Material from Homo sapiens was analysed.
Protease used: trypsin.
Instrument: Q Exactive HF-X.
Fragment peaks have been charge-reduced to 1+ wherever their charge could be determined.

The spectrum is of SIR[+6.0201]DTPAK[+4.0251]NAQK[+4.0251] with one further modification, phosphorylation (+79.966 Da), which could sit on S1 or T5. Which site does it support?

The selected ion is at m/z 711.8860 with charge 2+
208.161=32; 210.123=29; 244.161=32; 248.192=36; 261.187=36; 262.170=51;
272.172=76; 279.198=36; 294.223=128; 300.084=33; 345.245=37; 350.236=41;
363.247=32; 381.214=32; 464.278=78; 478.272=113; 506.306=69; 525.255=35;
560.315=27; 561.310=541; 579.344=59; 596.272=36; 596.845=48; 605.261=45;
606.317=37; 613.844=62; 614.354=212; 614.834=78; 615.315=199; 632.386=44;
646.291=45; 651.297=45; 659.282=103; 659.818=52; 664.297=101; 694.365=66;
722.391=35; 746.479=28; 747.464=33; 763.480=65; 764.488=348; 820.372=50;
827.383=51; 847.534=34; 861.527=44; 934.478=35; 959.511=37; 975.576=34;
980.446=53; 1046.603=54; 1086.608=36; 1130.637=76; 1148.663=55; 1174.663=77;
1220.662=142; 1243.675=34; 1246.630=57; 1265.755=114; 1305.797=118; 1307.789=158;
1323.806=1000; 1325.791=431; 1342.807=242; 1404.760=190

Modification site T5, peptide SIR[+6.0201]DT[+79.9663]PAK[+4.0251]NAQK[+4.0251]. b3 at 363.247 and b4 at 478.272: consistent with T5, not with S1.

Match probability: 99%
Explained peaks:
y2	279.198
y3	350.236
y4	464.278
y7	764.488
b3	363.247
b4	478.272
b5	659.282
b7	827.383
b8	959.511
y2-H2O	261.187
y2-NH3	262.170
y7-NH3	747.464
y8-H3PO4	847.534
b5-H3PO4	561.310
b8-H3PO4	861.527
b9-H3PO4	975.576
b10-H3PO4	1046.603
b11-H3PO4	1174.663
PAK[+4.0251]NAQ internal	614.354